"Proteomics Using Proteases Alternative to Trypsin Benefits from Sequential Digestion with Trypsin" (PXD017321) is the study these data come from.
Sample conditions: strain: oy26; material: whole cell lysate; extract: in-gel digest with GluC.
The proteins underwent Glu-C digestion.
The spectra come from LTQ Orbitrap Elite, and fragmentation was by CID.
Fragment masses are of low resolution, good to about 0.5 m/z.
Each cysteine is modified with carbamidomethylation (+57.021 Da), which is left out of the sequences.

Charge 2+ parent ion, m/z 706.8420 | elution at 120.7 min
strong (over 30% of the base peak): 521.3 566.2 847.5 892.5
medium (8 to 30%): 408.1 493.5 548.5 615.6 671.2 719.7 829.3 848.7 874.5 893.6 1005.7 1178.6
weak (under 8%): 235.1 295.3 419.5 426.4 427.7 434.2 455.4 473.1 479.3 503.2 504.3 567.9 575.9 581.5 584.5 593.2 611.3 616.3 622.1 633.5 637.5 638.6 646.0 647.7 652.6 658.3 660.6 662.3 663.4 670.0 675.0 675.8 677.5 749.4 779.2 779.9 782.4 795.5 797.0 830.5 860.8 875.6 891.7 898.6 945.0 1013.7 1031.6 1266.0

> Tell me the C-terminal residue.
Glutamate, E.

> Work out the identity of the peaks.
y2 235.1, b2 295.3, b3 408.1, a4 493.5, b4 521.3, y5 566.2, b6 719.7, y8 795.5, b8-H2O 829.3, b8-H2O isotope 830.5, b8 847.5, b8 isotope 848.7, y9-H2O 874.5, y9-H2O isotope 875.6, y9 892.5, y9 isotope 893.6, y10 1005.7, b10 1031.6, b11 1178.6

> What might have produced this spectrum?
FM(ox)ILPTGAPSFSE (confidence 0.99)

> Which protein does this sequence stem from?
Enolase 1-1 (eno101, P40370), residues 169 to 181.

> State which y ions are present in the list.
y2, y5, y8, y9 and y10.

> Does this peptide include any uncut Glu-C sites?
None.

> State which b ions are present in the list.
b2, b3, b4, b6, b8, b10 and b11.